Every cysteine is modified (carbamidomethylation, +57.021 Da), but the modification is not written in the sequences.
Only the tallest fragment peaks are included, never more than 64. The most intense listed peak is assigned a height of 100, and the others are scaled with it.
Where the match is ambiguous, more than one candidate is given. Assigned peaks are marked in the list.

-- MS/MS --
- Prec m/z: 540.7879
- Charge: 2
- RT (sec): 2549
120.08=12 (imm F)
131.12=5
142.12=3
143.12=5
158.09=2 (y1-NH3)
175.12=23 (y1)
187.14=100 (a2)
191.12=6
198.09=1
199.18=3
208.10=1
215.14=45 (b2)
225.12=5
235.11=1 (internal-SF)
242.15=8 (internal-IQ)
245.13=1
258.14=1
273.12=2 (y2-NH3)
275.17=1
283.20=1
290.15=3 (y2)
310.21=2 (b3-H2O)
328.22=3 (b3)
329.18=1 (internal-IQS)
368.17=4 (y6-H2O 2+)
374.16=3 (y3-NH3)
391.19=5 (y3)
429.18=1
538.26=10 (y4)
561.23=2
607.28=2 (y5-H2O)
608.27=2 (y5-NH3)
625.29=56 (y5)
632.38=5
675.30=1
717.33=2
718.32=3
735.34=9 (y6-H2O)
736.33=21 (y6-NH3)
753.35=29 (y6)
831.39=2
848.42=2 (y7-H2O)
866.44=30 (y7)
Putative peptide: TLIQSFTDR (99%)
PTMs: none
Formula: C47H77N13O16
Calculated monoisotopic mass: 1079.5611 Da
Explained intensity: 88%
Protein match: Actin-like protein 6A (ACTL6A, O96019)
Protein's organism: Homo sapiens

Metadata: Organism: Homo sapiens. Dissociation method: HCD.